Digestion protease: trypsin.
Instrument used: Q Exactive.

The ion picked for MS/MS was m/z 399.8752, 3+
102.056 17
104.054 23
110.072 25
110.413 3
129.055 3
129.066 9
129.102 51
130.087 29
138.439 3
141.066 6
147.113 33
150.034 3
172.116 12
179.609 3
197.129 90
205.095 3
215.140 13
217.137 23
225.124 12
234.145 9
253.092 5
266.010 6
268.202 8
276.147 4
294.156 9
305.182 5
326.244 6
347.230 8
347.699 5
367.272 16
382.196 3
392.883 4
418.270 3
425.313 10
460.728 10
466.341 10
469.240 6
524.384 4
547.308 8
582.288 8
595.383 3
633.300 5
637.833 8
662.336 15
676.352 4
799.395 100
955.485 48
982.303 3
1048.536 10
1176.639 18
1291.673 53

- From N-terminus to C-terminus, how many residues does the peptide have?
  11 residues in total.

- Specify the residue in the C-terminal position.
  K = lysine.

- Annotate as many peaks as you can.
  799.395 is y(7); 129.102 is y(1)-H2O; 955.485 is y(9); 147.113 is y(1); 130.087 is y(1)-NH3; 110.072 is H immonium; 102.056 is a(1); 662.336 is y(6); 215.140 is a(2); 225.124 is b(2)-H2O; 294.156 is int GVH; 347.230 is y(3); 547.308 is y(5); 469.240 is y(9)-H2O^2+; 633.300 is b(6)-H2O; 253.092 is int HD

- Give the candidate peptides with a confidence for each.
  ELGVHDAESLK
Assignment confidence: near certain

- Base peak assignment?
  The signal at m/z 799.395 is annotated y(7): the last 7 residues (HDAESLK), charge 1+.

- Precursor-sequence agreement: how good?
  Since the calculated m/z is 399.8752, the error works out to 0.0 ppm.

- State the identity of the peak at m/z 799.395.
  Identity of m/z 799.395: y(7) - the last 7 residues (HDAESLK), charge 1+.

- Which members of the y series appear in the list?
  y1, y3, y5, y6, y7 and y9.